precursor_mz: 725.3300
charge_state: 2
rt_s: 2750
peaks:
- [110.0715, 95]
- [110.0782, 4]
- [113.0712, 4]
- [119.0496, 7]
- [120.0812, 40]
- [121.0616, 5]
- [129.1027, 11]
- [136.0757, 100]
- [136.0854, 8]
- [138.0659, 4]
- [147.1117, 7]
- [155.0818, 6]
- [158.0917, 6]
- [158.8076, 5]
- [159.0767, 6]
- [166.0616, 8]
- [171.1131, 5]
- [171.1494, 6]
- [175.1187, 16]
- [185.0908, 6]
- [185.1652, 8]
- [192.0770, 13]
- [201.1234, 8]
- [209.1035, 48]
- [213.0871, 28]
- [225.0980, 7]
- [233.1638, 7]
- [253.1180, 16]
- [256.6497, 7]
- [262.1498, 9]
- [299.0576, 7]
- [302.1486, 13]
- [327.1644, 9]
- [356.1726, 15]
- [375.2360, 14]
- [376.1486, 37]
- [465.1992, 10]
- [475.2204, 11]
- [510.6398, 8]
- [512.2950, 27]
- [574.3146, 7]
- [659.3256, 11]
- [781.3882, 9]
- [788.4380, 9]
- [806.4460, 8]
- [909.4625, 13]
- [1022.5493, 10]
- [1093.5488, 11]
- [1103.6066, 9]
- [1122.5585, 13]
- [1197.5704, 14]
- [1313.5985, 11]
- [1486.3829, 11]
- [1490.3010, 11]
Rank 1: HDMYDYLHLSR
Posterior probability: 99%
Other candidates: nothing close
Chemical formula: C64H92N18O19S
Mass error: -3.6 ppm
Explained intensity: 37%
Taxon: Homo sapiens
Neutral mass: 1448.645 Da
Residues whose order the peaks leave open: H1-D2, M3-D5, Y6-L7
Peak labels:
175.1187 → y1
262.1498 → y2
375.2360 → y3
512.2950 → y4
788.4380 → y6
1197.5704 → y9
158.0917 → y1-NH3
225.0980 → a2
110.0715 → imm H
136.0757 → imm Y

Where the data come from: Source organism: Homo sapiens. Precursor fragmentation: HCD.